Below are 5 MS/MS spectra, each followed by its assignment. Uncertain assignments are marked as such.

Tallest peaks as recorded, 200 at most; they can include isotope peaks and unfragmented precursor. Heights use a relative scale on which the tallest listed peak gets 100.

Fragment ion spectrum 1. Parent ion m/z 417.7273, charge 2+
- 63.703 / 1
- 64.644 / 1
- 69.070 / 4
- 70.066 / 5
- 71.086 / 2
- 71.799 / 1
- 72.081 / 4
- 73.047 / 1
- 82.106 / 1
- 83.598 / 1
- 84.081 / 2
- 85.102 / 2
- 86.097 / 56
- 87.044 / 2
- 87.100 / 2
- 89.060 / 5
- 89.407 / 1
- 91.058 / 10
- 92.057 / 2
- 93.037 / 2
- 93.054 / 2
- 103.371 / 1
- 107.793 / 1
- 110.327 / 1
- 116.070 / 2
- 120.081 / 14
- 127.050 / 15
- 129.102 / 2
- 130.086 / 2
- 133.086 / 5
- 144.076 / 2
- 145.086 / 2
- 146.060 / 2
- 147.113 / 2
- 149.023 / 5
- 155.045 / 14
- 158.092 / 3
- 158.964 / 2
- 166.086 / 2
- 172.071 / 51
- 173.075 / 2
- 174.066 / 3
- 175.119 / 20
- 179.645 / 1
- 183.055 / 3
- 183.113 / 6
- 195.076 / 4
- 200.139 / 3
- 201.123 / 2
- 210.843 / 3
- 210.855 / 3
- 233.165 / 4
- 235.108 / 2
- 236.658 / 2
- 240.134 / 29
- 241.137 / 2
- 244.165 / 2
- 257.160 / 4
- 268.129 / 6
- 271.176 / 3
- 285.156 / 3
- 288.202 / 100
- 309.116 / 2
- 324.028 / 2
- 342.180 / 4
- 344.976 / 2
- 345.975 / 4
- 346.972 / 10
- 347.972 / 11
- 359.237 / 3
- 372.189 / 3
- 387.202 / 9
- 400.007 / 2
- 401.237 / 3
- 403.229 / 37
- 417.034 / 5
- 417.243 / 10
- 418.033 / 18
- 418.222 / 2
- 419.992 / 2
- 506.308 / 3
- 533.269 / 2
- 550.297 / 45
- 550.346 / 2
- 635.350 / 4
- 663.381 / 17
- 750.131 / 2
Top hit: GNIFDIR
Reliability: 0.98
Mass error: +0.6 ppm
Source protein: Ammonia monooxygenase subunit B (amoB, A0A060HVN7)
Protein positions: 100-106
Interpreted peaks:
| m/z | ion |
|---|---|
| 288.202 | y2+ |
| 86.097 | immonium L/I |
| 172.071 | b2+ |
| 550.297 | y4+ |
| 403.229 | y3+ |
| 175.119 | y1+ |
| 663.381 | y5+ |
| 120.081 | immonium F |
| 155.045 | b2-NH3+ |
| 268.129 | b3-NH3+ |
| 257.160 | a3+ |
| 158.092 | y1-NH3+ |
| 285.156 | b3+ |
| 271.176 | y2-NH3+ |
| 87.100 | immonium L/I 13C |
| 533.269 | y4-NH3+ |
| 144.076 | a2+ |
| 173.075 | b2+ 13C |

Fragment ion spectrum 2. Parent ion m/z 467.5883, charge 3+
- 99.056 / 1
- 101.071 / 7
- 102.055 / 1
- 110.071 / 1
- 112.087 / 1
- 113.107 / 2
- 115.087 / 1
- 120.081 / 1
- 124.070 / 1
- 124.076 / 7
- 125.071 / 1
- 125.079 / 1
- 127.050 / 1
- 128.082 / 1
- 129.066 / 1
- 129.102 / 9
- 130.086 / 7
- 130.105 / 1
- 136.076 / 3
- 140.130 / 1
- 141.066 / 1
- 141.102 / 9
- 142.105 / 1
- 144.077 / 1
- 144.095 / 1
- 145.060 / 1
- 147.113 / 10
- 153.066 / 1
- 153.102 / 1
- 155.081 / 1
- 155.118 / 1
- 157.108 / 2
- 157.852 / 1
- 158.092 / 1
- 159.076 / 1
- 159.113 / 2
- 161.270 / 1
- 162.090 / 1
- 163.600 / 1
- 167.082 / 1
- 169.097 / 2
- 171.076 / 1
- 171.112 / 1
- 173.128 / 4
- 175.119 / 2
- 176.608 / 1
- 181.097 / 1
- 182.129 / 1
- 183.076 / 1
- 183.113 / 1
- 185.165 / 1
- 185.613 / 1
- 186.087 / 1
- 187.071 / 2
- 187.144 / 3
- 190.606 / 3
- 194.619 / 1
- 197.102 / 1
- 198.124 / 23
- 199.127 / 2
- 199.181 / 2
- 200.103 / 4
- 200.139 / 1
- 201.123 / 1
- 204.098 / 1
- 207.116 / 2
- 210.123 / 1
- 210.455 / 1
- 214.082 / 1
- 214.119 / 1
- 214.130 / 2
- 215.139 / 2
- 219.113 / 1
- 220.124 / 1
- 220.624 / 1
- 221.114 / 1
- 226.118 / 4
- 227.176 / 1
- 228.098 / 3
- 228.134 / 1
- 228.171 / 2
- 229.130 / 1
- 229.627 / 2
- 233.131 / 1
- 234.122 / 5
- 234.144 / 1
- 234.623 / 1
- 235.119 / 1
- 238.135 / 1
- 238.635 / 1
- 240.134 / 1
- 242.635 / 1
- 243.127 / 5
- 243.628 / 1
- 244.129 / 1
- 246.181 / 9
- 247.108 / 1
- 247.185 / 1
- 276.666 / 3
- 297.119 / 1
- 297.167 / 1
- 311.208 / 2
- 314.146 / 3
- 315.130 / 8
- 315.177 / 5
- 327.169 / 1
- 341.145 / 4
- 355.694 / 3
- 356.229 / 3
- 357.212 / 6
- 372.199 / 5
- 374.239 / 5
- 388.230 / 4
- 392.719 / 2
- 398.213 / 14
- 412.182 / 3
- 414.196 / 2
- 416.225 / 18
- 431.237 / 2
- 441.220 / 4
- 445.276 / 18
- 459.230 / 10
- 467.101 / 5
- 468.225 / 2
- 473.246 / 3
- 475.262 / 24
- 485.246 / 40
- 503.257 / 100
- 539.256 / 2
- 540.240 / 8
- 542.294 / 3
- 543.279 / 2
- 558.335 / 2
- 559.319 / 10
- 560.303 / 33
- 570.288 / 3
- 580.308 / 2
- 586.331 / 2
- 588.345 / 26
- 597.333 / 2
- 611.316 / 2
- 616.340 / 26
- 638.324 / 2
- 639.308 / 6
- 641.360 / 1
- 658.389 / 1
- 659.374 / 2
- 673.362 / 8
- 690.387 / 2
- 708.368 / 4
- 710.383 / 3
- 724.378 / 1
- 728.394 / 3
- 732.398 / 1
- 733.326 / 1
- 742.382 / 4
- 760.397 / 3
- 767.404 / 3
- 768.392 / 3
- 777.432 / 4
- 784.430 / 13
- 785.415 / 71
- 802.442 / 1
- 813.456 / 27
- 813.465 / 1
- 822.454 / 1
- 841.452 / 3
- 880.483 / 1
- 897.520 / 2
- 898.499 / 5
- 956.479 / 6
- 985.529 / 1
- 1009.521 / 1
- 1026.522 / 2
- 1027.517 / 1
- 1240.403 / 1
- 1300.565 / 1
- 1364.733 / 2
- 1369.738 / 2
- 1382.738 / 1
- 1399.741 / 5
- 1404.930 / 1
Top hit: RGTTSLGSVN[Ammonia-loss]AQVK
Reliability: 0.60
Other contenders: other [0.40]
Interpreted peaks:
| m/z | ion |
|---|---|
| 503.257 | b5+ |
| 785.415 | y8+ |
| 485.246 | b5-H2O+ |
| 616.340 | b6+ |
| 588.345 | a6+ |
| 475.262 | a5+ |
| 445.276 | y4+ |
| 416.225 | b4+ |
| 398.213 | b4-H2O+ |
| 147.113 | y1+ |
| 246.181 | y2+ |
| 129.102 | y1-H2O+ |
| 673.362 | b7+ |
| 130.086 | y1-NH3+ |
| 101.071 | immonium Q |
| 357.212 | y3-NH3+ |
| 956.479 | b10+ |
| 898.499 | y9+ |
| 315.177 | b3+ |
| 243.127 | b5-H2O++ |
| 374.239 | y3+ |
| 388.230 | a4+ |
| 173.128 | internal-SL-CO |
| 226.118 | internal-GSV-H2O |
| 742.382 | b8-H2O+ |
| 341.145 | internal-GSVN[Ammonia-loss] |
| 200.103 | b4-NH3++ |
| 542.294 | y5+ |
| 841.452 | b9-H2O+ |
| 356.229 | y3-H2O+ |
| 710.383 | y7-H2O+ |
| 728.394 | y7+ |
| 767.404 | y8-H2O+ |
| 760.397 | b8+ |
| 768.392 | y8-NH3+ |
| 355.694 | y7-H2O++ |
| 214.130 | b2+ |
| 228.171 | y2-H2O+ |
| 159.076 | internal-GT |
| 641.360 | y6+ |
| 732.398 | a8+ |
| 297.119 | internal-N[Ammonia-loss]AQ |
| 297.167 | b3-H2O+ |
| 171.112 | internal-LG |
| 243.628 | b5-H2O++ 13C |
| 228.134 | internal-QV |
| 201.123 | internal-SL |
| 985.529 | y10+ |
| 197.102 | b2-NH3+ |
| 247.185 | y2+ 13C |
| 99.056 | b2-NH3++ |
| 200.139 | internal-QV-CO |
| 141.066 | internal-GT-H2O |
| 158.092 | b3++ |
| 183.113 | internal-SL-H2O |
| 112.087 | immonium R-NH3 |
| 880.483 | y9-H2O+ |
| 127.050 | internal-GS-H2O |
| 244.129 | internal-GSV |
| 130.105 | y1-H2O+ 13C |
| 145.060 | internal-GS |

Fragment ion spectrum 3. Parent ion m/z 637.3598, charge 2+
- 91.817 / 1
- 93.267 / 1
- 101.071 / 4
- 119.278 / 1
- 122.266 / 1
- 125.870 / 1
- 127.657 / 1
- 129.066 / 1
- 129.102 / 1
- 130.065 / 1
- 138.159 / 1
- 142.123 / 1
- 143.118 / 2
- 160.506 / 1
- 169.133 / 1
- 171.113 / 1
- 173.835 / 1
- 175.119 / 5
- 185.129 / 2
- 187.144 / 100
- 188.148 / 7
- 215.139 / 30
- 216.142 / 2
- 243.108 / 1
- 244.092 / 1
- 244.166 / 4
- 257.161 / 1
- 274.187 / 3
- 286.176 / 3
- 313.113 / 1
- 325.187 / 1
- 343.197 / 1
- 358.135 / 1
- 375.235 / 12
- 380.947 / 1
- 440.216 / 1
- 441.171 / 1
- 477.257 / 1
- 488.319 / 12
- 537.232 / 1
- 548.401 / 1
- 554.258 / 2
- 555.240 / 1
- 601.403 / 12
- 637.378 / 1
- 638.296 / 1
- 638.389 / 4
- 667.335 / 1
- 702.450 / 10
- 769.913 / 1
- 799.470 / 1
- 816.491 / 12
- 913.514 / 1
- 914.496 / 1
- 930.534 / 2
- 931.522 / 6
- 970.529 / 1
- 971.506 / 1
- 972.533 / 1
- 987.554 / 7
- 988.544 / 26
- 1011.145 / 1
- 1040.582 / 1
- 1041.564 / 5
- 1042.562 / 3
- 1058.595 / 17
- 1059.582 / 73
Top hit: TIAGN[Deamidated]NTLITVR
Reliability: 0.95
Mass error: +1.0 ppm
Source protein: Uncharacterized protein (NVIE_016740, A0A060HS03)
Protein positions: 200-211
Interpreted peaks:
| m/z | ion |
|---|---|
| 187.144 | a2+ |
| 1059.582 | y10+ |
| 215.139 | b2+ |
| 988.544 | y9+ |
| 601.403 | y5+ |
| 816.491 | y7+ |
| 375.235 | y3+ |
| 488.319 | y4+ |
| 702.450 | y6+ |
| 188.148 | a2+ 13C |
| 931.522 | y8+ |
| 1041.564 | y10-H2O+ |
| 175.119 | y1+ |
| 101.071 | internal-AG-CO |
| 1042.562 | y10-H2O+ 13C |
| 286.176 | b3+ |
| 274.187 | y2+ |
| 216.142 | b2+ 13C |
| 554.258 | b6-H2O+ |
| 185.129 | internal-IA |
| 970.529 | y9-H2O+ |
| 129.066 | internal-AG |
| 555.240 | b6-NH3+ |
| 799.470 | y7-NH3+ |
| 358.135 | internal-AGN[Deamidated]N |
| 343.197 | b4+ |
| 257.161 | y2-NH3+ |
| 914.496 | y8-NH3+ |
| 913.514 | y8-H2O+ |
| 244.092 | internal-AGN[Deamidated] |
| 325.187 | b4-H2O+ |
| 440.216 | b5-H2O+ |

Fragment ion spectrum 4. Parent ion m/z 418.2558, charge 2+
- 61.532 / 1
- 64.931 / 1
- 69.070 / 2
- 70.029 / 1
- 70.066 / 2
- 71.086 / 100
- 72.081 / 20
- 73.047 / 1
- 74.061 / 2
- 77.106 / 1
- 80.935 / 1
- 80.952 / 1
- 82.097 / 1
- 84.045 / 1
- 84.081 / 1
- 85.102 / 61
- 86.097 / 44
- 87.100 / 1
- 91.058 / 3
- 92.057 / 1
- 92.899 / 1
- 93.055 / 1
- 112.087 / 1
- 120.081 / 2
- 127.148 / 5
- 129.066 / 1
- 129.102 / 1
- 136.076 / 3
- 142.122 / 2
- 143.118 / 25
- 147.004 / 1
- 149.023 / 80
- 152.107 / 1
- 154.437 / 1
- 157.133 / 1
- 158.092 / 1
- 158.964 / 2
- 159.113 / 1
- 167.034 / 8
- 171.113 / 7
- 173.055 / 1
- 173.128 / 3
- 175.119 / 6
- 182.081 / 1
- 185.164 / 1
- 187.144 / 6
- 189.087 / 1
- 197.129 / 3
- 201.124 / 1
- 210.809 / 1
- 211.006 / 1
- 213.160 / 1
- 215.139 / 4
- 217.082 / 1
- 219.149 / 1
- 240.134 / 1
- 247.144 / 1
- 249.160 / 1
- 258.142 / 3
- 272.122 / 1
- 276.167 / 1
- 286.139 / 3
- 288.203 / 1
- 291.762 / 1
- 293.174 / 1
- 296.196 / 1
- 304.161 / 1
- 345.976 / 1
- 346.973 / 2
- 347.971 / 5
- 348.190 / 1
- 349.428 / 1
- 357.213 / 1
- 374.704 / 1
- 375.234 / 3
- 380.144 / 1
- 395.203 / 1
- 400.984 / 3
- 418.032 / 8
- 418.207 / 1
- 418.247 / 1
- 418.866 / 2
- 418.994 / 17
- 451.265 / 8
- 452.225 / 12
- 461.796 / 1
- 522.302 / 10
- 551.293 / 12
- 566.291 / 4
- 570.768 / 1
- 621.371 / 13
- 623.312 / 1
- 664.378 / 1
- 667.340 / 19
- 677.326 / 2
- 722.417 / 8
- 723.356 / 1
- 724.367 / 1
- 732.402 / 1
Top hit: ITVFVTR
Reliability: 0.85
Other contenders: other [0.15]
Mass error: +0.8 ppm
Source protein: Small ribosomal subunit protein uS3 (rps3p, A0A060HGH8)
Protein positions: 44-50
Interpreted peaks:
| m/z | ion |
|---|---|
| 86.097 | immonium L/I |
| 72.081 | immonium V |
| 621.371 | y5+ |
| 522.302 | y4+ |
| 722.417 | y6+ |
| 175.119 | y1+ |
| 187.144 | a2+ |
| 215.139 | b2+ |
| 197.129 | b2-H2O+ |
| 375.234 | y3+ |
| 120.081 | immonium F |
| 74.061 | immonium T |
| 296.196 | b3-H2O+ |
| 158.092 | y1-NH3+ |
| 87.100 | immonium L/I 13C |
| 348.190 | internal-TVF |
| 276.167 | y2+ |
| 112.087 | immonium R-NH3 |

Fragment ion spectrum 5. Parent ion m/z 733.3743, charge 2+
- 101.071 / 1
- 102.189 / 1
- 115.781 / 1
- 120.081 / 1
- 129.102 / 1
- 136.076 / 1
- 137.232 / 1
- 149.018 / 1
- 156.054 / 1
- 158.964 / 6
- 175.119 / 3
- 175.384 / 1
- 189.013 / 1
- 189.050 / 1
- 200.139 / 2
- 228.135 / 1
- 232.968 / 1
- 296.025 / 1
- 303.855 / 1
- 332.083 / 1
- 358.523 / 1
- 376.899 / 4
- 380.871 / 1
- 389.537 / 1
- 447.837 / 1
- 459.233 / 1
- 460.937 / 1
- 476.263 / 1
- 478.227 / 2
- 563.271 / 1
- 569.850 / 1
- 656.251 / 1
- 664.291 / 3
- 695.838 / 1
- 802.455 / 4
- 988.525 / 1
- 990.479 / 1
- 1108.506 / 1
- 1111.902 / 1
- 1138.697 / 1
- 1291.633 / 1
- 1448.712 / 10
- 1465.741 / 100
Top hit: NLLDADVQVPGFR with a sodium ion in place of a proton (+21.982 Da); the site is not settled
Reliability: 0.40
Other contenders: other [0.60]
Interpreted peaks:
| m/z | ion |
|---|---|
| 1465.741 | precursor+ |
| 802.455 | y7+ |
| 175.119 | y1+ |
| 664.291 | b6+ |
| 200.139 | a2+ |
| 478.227 | b4+ |
| 988.525 | y9+ |
| 476.263 | y4+ |
| 120.081 | immonium F |
| 101.071 | immonium Q |
| 228.135 | b2+ |
| 459.233 | y4-NH3+ |
| 1108.506 | y10-NH3+ |
| 990.479 | b9+ |
| 1291.633 | b12+ |
| 563.271 | y10++ |

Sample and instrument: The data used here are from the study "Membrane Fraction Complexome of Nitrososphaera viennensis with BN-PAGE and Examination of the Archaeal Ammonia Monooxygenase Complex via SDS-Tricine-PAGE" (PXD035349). Sample organism: Nitrososphaera viennensis EN76. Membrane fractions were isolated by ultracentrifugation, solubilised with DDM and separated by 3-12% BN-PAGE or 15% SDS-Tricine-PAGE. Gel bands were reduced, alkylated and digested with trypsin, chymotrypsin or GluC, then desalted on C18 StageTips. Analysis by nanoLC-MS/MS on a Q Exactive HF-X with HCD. Proteins were cut into peptides with trypsin. The peak lists were processed by MaxQuant, which moves fragments of known charge to their 1+ m/z.